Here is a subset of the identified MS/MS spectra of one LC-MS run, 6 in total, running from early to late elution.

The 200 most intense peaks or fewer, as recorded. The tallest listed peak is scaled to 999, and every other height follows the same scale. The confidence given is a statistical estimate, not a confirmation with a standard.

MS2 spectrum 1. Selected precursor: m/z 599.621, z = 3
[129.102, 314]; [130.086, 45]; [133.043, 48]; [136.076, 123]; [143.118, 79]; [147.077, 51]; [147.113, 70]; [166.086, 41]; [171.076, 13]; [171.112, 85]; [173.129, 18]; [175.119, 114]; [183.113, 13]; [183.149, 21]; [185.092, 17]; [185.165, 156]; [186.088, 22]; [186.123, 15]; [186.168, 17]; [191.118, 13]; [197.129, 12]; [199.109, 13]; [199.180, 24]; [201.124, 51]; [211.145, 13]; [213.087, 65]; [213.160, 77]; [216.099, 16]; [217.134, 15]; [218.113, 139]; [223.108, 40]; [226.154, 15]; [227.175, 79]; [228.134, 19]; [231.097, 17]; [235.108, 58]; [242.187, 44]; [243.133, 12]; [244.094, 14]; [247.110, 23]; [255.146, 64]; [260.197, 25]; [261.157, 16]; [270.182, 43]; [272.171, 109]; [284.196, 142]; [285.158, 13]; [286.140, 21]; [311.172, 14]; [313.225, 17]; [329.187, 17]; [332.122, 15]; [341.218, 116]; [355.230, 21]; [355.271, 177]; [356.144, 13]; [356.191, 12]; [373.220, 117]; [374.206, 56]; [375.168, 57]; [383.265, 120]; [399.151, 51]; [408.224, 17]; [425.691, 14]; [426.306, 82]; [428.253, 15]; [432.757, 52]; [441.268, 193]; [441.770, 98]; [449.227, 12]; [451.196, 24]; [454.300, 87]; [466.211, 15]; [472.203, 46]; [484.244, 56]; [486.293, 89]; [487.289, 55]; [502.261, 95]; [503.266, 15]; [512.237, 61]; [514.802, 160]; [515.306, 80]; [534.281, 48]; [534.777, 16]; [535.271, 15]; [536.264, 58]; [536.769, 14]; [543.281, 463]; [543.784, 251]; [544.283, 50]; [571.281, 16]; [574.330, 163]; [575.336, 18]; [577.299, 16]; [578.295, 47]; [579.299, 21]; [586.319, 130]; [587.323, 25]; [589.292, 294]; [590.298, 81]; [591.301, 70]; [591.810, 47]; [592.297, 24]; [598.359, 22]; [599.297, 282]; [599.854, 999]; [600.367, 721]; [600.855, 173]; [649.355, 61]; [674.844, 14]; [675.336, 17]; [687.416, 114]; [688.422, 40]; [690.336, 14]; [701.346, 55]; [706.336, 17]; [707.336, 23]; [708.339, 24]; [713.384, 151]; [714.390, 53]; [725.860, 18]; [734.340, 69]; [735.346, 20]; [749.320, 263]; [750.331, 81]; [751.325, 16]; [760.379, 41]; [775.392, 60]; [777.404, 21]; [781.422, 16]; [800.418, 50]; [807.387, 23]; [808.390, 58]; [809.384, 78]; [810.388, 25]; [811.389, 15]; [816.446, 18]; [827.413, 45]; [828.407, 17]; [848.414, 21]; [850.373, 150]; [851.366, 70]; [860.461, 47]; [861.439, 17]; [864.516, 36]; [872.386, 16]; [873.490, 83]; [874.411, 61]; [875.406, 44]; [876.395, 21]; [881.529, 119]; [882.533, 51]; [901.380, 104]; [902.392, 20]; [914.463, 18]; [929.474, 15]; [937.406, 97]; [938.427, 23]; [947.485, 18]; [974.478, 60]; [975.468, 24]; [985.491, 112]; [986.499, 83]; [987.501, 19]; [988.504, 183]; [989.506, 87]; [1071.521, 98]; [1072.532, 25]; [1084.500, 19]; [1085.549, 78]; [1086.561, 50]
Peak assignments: y1 +R 175.119, y2 +P 272.171, y3 +T 373.220, y4 +E 502.261, y5 +S 589.292, y6 +C(cam) 749.320, y6(2+) 375.168, y7 +T 850.373, y7(2+) 425.691, y8 +S 937.406, b2 +LK 242.187, b3 +A 313.225, b4 +D 428.253, b7 +GID 713.384, b8 +F 860.461, b9 +S 947.485, y2-17 255.146, y3-17 356.191, y5-18 571.281, y5-18(2+) 286.140, b9-18 929.474, int. ADG 244.094, imm(C(cam)) 133.043, y4+i 503.266, y5+i 590.298, b7+i 714.390
Peptide: LKADGIDFSTC(cam)SETPR (0.99)
Modifications: carbamidomethylation on C11
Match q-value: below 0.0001

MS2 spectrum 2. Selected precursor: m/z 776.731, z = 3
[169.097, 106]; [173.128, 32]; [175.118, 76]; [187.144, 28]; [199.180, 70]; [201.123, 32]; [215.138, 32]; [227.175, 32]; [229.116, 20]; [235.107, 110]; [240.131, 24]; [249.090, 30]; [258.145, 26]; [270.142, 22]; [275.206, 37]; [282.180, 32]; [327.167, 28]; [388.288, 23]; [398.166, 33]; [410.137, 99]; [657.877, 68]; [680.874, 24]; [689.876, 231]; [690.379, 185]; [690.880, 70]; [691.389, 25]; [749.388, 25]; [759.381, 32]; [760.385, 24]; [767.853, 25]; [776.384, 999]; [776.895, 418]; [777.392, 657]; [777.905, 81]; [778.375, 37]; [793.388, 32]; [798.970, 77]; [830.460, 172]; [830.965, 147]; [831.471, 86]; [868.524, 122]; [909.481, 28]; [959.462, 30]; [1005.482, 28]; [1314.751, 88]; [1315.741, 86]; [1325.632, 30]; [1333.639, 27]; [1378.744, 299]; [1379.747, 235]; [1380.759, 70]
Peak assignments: y2 +KK 275.206, y3 +I 388.288, y12 1378.744, y12(2+) 689.876, y15(2+) +PAI 830.460, b3 +DFM(ox) 410.137, y12-64 1314.751, y12-64(2+) 657.877, y12-18(2+) 680.874, a2 235.107, int. PA 169.097, int. M(ox)T 249.090, int. TPA 270.142, int. PAI 282.180, int. GTPA 327.167, int. PGNE 398.166, y12(2+)+i 690.379, y12(2+)+2i 690.880, y15(2+)+i 830.965, y15(2+)+2i 831.471, y12+i 1379.747, y12+2i 1380.759
Peptide: DFM(ox)TGTPAIPGNELPM(ox)HVIKK (0.90)
Modifications: oxidation on M3 and oxidation on M16
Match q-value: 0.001

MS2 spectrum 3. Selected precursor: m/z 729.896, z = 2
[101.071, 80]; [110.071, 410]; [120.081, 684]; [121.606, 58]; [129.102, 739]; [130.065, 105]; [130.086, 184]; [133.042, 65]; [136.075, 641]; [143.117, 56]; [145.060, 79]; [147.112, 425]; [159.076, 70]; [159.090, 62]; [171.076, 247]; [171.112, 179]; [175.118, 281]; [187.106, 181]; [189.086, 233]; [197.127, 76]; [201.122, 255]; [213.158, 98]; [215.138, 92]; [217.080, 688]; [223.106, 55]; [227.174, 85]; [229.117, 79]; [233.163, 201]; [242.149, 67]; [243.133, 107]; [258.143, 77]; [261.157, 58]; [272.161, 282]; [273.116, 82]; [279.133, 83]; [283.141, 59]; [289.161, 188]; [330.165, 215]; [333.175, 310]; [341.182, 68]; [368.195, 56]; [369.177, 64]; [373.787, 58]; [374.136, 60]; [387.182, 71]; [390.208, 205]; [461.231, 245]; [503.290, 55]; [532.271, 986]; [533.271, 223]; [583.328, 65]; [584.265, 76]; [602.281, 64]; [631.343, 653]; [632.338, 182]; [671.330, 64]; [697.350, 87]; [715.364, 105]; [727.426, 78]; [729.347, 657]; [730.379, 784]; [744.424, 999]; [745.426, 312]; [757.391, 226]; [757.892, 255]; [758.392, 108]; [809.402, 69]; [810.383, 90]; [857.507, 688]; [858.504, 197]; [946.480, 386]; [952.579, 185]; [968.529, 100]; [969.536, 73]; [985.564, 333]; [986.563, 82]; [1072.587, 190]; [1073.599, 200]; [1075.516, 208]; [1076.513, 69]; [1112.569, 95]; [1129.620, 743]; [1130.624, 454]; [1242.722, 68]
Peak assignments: y1 +K 147.112, y3 +GE 333.175, y4 +Q 461.231, y5 +A 532.271, y6 +V 631.343, y7 +L 744.424, y8 +L 857.507, y9 +Q 985.564, y10 +S 1072.587, y11 +G 1129.620, y12 +L 1242.722, b2 +TD 217.080, b3 +L 330.165, b4 +G 387.182, b6 +SQ 602.281, b7 +L 715.364, y1-18 129.102, y1-17 130.086, y2-18 258.143, y9-17 968.529, b4-18 369.177, b6-18 584.265, b7-18 697.350, a2 189.086, int. LG-28 143.117, int. GS 145.060, int. LG 171.112, int. DL-28 201.122, int. LV 213.158, int. LL 227.174, int. DL 229.117, int. QL 242.149, int. GSQ 273.116, imm(Q) 101.071, y5+i 533.271, y7+i 745.426, y8+i 858.504, y9-17+i 969.536, y9+i 986.563, y10+i 1073.599, y11+i 1130.624
Peptide: TDLGSQLLVAQGEK (0.99)
Modifications: none
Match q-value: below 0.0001

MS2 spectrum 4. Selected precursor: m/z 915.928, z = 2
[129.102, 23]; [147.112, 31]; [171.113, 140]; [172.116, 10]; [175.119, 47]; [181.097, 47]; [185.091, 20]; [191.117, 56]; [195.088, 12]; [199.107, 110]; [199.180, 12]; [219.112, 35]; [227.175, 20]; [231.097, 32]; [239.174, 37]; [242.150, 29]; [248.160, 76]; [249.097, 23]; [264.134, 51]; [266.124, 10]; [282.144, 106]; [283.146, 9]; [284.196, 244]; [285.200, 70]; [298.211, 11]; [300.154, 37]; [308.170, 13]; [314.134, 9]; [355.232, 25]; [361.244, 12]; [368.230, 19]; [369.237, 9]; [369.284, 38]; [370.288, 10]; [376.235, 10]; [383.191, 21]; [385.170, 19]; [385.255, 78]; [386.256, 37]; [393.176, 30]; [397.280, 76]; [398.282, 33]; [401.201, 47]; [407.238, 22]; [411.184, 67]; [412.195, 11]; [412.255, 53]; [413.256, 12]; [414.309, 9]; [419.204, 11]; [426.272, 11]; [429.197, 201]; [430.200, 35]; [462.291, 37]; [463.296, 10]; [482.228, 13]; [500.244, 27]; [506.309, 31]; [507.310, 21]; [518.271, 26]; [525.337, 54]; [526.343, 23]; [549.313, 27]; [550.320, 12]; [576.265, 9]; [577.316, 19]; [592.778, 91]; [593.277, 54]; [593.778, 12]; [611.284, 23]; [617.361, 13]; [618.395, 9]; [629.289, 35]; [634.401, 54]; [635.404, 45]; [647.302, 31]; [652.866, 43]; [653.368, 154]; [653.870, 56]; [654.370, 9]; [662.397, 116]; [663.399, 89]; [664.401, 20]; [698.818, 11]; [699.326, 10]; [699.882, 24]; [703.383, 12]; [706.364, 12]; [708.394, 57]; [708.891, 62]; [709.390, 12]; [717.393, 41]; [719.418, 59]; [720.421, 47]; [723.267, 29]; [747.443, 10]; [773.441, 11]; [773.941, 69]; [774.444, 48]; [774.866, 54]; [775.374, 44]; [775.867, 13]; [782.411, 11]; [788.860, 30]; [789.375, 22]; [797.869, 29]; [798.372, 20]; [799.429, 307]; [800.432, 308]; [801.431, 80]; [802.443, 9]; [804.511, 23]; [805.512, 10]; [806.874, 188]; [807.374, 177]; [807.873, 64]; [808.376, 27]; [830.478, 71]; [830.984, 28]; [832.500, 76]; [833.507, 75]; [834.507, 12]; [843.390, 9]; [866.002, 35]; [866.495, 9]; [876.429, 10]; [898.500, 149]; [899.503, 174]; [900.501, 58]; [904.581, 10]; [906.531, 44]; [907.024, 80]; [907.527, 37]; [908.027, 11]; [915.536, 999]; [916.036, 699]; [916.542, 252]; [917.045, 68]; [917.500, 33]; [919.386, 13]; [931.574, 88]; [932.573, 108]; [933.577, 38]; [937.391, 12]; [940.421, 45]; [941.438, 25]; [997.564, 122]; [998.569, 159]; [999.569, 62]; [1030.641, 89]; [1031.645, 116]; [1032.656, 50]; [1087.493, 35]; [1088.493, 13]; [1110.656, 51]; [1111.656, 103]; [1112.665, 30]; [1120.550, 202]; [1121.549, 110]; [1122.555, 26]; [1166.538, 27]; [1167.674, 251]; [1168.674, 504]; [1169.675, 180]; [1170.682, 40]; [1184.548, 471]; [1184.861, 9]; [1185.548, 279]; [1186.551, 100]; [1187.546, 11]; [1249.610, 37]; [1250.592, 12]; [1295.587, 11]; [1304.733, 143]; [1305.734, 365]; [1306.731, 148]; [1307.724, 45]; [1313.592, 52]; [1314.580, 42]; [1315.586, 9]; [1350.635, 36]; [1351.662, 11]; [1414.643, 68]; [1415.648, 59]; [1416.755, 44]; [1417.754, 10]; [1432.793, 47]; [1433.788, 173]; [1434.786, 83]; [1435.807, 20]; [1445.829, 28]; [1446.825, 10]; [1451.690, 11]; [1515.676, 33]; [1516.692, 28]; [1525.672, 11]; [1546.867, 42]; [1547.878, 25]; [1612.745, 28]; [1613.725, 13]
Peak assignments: y1 +K 147.112, y2 +T 248.160, y3 +I 361.244, y4 +T 462.291, y5 +D 577.316, y6 +E 706.364, y8 +SM(ox) 940.421, y9 +F 1087.493, y10 +P 1184.548, y10(2+) 592.778, y11 +E 1313.592, y12 +T 1414.643, y13 +T 1515.676, y14 +P 1612.745, y14(2+) 806.874, b2 +FA 219.112, b6 647.302, y1-18 129.102, y8-64 876.429, y10-64 1120.550, y10-18 1166.538, y11-18 1295.587, y12-64 1350.635, y12-18(2+) 698.818, y13-64 1451.690, y14-18(2+) 797.869, b5-18 500.244, b6-18 629.289, a2 191.117, y4+i 463.296, y10(2+)+i 593.277, y10(2+)+2i 593.778, y12-18(2+)+i 699.326, y14-18(2+)+i 798.372, y14(2+)+i 807.374, y14(2+)+2i 807.873, y14(2+)+3i 808.376, y9+i 1088.493, y10-64+i 1121.549, y10-64+2i 1122.555, y10+i 1185.548, y10+2i 1186.551, y10+3i 1187.546, y12+i 1415.648, y13+i 1516.692
Peptide: FAPTTEPFSM(ox)EDTITK (0.99)
Modifications: oxidation on M10
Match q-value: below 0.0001
Probable co-eluting peptide: VAIIQHGLVVPTSEPIR, 2+, precursor 915.04. Ions: b2 171.113, y1 175.119, b3 284.196, y3 385.255, b4 397.280, b5 525.337, b6 662.397, b7 719.418, y7 799.429, b8 832.500, y8 898.500, b9 931.574, y9 997.564, b10 1030.641, y10 1110.656, y11 1167.674, y12 1304.733, y13 1432.793

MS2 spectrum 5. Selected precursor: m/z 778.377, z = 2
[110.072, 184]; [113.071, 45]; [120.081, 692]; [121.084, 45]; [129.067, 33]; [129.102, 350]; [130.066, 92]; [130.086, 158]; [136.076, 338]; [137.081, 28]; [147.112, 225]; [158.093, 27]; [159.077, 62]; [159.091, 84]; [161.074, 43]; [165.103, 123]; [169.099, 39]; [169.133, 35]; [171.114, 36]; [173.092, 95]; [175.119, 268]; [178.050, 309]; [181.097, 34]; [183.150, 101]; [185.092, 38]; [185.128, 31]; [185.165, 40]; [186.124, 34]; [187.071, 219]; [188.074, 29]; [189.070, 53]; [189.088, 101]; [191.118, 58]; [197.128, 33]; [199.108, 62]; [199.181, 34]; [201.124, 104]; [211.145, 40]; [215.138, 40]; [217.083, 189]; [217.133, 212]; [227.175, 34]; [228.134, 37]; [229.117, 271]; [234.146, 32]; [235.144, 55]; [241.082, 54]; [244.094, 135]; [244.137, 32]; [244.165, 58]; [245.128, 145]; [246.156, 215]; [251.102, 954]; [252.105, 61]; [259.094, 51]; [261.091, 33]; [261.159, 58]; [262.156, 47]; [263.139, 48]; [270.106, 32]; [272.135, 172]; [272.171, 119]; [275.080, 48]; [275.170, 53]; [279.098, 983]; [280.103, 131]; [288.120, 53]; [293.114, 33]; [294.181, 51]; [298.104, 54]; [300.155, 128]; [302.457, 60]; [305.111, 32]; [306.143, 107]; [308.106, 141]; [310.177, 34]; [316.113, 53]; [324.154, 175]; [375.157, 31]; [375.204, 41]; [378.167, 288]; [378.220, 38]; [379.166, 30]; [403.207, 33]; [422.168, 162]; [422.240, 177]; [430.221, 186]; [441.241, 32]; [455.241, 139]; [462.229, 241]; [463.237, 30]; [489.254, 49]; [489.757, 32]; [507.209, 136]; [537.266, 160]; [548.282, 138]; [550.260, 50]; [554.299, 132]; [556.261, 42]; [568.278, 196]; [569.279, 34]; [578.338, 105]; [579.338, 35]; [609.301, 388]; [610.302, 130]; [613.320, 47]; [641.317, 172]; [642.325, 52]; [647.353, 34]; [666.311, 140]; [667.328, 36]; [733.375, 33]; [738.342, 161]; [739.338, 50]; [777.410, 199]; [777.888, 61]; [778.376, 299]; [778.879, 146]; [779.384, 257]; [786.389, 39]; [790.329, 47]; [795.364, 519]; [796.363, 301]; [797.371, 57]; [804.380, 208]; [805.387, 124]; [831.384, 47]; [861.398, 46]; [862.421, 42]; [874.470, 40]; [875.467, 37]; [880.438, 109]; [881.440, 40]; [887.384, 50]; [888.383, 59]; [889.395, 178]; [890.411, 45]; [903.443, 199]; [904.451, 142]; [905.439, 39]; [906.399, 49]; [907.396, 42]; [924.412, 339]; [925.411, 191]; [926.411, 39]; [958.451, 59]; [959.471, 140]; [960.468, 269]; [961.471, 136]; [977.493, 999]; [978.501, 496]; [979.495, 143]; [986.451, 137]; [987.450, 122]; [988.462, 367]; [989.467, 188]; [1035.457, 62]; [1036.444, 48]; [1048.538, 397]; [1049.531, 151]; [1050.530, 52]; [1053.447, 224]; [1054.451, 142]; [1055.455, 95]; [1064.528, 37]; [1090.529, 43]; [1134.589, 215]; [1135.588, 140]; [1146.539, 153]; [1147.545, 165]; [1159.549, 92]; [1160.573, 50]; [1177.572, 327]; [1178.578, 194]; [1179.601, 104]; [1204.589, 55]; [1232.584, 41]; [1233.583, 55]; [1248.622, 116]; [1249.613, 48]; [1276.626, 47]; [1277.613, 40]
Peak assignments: y1 +K 147.112, y3 +GA 275.170, y4 +F 422.240, y5 +D 537.266, y6 +E 666.311, y8 +TL 880.438, y9 +P 977.493, y9(2+) 489.254, y10 +A 1048.538, y11 +E 1177.572, y12 +V 1276.626, b2 +DY 279.098, b3 +V 378.167, b4 +E 507.209, y1-18 129.102, y1-17 130.086, y2-17 201.124, y8-18 862.421, y9-18 959.471, y9-17 960.468, y11-18 1159.549, b2-18 261.091, a2 251.102, int. VEA 300.155, int. PTLED 556.261, imm(F) 120.081, imm(Y) 136.076, imm(F)+i 121.084, imm(Y)+i 137.081, a2+i 252.105, b2+i 280.103, y9(2+)+i 489.757, y8+i 881.440, y9-17+i 961.471, y9+i 978.501, y11+i 1178.578
Peptide: DYVEAPTLEDFGAK isolated at M+1 (0.90)
Modifications: none
Probable co-eluting peptide: AFVHWYVGEGMEEGEFSEAR, 3+, precursor 777.34. Ions: y1 175.119, y2 246.156, b4 455.241, y4 462.229, y5 609.301, b5 641.317, y6 738.342, y7 795.364, b6 804.380, y8 924.412, y9 1053.447, b10 1146.539

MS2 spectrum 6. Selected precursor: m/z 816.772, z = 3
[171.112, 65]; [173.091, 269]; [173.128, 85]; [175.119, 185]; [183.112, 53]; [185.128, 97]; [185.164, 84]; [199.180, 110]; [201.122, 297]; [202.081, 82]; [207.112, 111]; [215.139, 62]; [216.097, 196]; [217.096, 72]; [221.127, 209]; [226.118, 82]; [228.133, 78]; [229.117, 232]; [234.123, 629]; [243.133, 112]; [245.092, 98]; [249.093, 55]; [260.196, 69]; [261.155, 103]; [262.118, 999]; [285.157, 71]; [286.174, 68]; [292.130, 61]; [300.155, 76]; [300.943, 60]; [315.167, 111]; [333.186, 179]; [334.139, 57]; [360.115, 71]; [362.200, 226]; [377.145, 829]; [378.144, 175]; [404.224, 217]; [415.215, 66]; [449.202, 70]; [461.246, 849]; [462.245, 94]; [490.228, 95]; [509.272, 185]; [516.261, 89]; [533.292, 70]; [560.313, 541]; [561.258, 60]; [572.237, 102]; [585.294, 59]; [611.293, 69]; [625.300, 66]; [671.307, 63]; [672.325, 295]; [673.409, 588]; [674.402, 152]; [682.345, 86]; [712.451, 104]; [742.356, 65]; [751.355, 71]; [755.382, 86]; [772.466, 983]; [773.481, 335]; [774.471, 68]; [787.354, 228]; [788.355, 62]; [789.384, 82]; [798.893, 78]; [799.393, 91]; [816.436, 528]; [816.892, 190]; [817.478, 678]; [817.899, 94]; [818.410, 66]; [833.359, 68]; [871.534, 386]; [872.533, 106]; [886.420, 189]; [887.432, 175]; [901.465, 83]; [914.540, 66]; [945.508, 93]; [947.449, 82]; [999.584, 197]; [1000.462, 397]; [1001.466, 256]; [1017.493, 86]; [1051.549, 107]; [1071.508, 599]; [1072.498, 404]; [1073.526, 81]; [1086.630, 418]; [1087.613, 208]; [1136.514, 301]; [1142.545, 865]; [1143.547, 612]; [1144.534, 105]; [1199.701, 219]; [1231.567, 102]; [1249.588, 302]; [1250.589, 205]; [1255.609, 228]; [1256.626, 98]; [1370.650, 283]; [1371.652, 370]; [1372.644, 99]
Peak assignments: y1 +R 175.119, y3 +GT 333.186, y4 +A 404.224, y5 +G 461.246, y6 +V 560.313, y7 +L 673.409, y8 +V 772.466, y9 +V 871.534, y10 +Q 999.584, y11 +S 1086.630, y12 +I 1199.701, b2 +TA 173.091, b3 +L 286.174, b4 +E 415.215, b5 +T 516.261, b11 1136.514, b12 +I 1249.588, b6-18 585.294, b8-18 755.382, b12-18 1231.567, int. VGA 228.133, int. VGAG 285.157, int. SQV 315.167, y5+i 462.245, y9+i 872.533, b12+i 1250.589
Peptide: TALETSGLTM(ox)DIISQVVLVGAGTR (0.99)
Modifications: oxidation on M10
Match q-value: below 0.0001
Probable co-eluting peptide: NFDIAANVDYFTNK, 2+, precursor 816.39. Ions: y2 261.155, b2 262.118, y3 362.200, b3 377.145, b4 490.228, y4 509.272, y6 787.354, y9 1071.508, y10 1142.545, y12 1370.650

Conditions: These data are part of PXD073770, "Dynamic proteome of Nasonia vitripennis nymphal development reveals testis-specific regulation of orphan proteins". Material from Nasonia vitripennis was analysed. Proteins were digested with trypsin. For these measurements the instrument was Q Exactive HF.